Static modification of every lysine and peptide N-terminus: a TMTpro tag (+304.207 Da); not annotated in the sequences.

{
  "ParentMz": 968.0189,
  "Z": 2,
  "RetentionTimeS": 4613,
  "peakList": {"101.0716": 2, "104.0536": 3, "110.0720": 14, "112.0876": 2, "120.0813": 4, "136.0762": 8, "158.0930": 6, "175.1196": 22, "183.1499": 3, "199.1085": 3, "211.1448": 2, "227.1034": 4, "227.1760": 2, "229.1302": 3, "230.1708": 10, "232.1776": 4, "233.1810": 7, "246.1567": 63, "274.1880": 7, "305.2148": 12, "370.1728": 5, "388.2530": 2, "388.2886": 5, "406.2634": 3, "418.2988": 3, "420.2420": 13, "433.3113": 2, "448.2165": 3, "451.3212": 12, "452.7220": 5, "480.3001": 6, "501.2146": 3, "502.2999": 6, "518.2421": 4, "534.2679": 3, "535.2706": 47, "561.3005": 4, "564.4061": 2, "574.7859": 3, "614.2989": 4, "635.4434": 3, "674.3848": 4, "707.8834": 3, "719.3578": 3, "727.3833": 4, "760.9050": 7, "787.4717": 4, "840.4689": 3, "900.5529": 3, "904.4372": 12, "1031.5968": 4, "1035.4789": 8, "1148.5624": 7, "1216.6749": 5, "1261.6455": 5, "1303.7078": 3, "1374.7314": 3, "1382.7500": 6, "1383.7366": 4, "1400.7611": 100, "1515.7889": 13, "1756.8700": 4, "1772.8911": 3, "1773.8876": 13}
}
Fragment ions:
175.1196	y1
246.1567	y2
448.2165	y4
561.3005	y5
674.3848	y6
787.4717	y7
900.5529	y8
1031.5968	y9
1216.6749	y11
1303.7078	y12
1400.7611	y13
1515.7889	y14
420.2420	b1
535.2706	b2
719.3578	b4
904.4372	b6
1035.4789	b7
1148.5624	b8
1261.6455	b9
1374.7314	b10
158.0930	y1-17
229.1302	y2-17
1382.7500	y13-18
1383.7366	y13-17
227.1760	internal LL
370.1728	internal PSGQ
501.2146	internal PSGQM
614.2989	internal PSGQML
101.0716	immonium Q
104.0536	immonium M
112.0876	immonium R-17
305.2148	whole tag
Possible identities:
1) DDPSGQMLLLLSDAR, very strong, 99%
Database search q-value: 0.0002; Source protein: Plectin (Plec, Q9QXS1); Taxon: Mus musculus; Neutral mass: 1934.023 Da; Order taken from the database: G5-Q6, S12-D13

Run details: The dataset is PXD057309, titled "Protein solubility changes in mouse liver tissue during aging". Sample species: Mus musculus. Recorded for this sample: run type: fraction series; material: liver; fraction: 40. Proteins were digested with trypsin. Instrument used: Orbitrap Exploris 480. Fragmentation used: HCD.